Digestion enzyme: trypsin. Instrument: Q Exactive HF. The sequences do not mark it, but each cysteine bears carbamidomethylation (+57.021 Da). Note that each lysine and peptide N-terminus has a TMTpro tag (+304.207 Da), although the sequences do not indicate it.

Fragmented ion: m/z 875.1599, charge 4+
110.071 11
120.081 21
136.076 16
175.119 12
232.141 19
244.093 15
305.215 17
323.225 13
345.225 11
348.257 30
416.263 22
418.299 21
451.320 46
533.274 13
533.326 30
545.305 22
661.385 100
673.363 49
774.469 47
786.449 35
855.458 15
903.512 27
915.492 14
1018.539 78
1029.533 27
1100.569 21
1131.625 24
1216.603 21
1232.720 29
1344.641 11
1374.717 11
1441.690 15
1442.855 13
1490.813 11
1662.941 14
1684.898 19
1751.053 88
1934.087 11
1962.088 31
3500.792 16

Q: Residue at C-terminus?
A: R = arginine.

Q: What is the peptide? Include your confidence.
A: IDQIEDLQDQLEDM[+15.9949]M[+15.9949]EDANEIQEALGR (almost certain)

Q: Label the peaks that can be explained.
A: 175.119 = y1, 232.141 = y2, 244.093 = internal DQ, 305.215 = cleaved tag, 345.225 = y3, 416.263 = y4, 418.299 = b1, 533.326 = b2, 545.305 = y5, 661.385 = b3, 673.363 = y6, 774.469 = b4, 786.449 = y7, 903.512 = b5, 915.492 = y8, 1018.539 = b6, 1029.533 = y9, 1100.569 = y10, 1131.625 = b7, 1344.641 = y12, 1374.717 = b9

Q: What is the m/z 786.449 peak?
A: Assignment for m/z 786.449: y7, i.e. the last 7 residues (IQEALGR), charge 1+.

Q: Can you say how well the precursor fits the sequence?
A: We calculate m/z 875.1609, so the error is -1.2 ppm.

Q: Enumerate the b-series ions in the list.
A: b1, b2, b3, b4, b5, b6, b7 and b9.